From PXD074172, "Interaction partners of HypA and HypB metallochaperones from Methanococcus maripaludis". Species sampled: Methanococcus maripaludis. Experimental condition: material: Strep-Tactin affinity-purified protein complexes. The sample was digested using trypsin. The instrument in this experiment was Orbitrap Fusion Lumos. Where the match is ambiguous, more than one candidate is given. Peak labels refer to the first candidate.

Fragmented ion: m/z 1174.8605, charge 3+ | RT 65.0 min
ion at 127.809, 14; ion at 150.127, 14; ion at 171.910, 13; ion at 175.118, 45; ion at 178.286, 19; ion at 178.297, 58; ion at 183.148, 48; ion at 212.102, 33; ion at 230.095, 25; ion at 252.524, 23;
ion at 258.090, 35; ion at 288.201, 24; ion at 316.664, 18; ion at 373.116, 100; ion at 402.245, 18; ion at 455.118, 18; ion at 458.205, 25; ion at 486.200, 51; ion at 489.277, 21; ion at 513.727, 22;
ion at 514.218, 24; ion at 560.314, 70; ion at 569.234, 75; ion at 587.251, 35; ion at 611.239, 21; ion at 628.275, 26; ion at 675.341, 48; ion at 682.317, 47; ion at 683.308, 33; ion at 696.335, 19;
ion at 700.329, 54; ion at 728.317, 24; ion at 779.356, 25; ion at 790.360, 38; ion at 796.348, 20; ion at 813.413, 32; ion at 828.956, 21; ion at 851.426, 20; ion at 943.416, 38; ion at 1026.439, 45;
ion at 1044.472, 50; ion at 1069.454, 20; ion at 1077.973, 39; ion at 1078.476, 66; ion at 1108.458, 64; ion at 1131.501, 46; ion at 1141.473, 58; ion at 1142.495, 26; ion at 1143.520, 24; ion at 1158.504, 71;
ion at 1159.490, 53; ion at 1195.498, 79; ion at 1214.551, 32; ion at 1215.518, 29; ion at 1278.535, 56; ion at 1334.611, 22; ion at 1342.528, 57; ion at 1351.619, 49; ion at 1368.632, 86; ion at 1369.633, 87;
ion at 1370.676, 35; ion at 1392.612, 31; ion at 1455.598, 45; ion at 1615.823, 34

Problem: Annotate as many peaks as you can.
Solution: 373.116 [PC[+57.0215]D internal], 1369.633 [b14+ iso1], 1368.632 [b14+], 1195.498 [y11+], 1158.504 [b12+], 560.314 [y5+], 1078.476 [y19++ iso1], 1108.458 [y10+], 1141.473 [b12-NH3+], 1342.528 [y12+], 1278.535 [y12-CH4SO+], 700.329 [PC[+57.0215]DLTL internal], 486.200 [IPC[+57.0215]D internal], 1044.472 [b11+], 1351.619 [b14-NH3+], 675.341 [y6+], 1131.501 [y11-CH4SO+], 175.118 [y1+], 1455.598 [y13+], 1026.439 [b11-H2O+], 1077.973 [y19++], 790.360 [y7+], 943.416 [b10+], 587.251 [PC[+57.0215]DLT internal], 258.090 [PC[+57.0215] internal], 212.102 [b2+], 628.275 [b7+], 230.095 [PC[+57.0215]-CO internal], 288.201 [y2+], 728.317 [y13++], 489.277 [y4+], 611.239 [b7-NH3+], 796.348 [b9-H2O+], 1069.454 [y19-NH3++], 696.335 [PIPC[+57.0215]DL internal], 402.245 [y3+]

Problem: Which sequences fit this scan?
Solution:
* NPNSSGASVETNPIPC[+57.0215]DLTLIM[+15.9949]SGNM[+15.9949]DDASNLR, almost certain

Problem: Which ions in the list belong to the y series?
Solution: y1, y2, y3, y4, y5, y6, y7, y10, y11, y12, y13 and y19.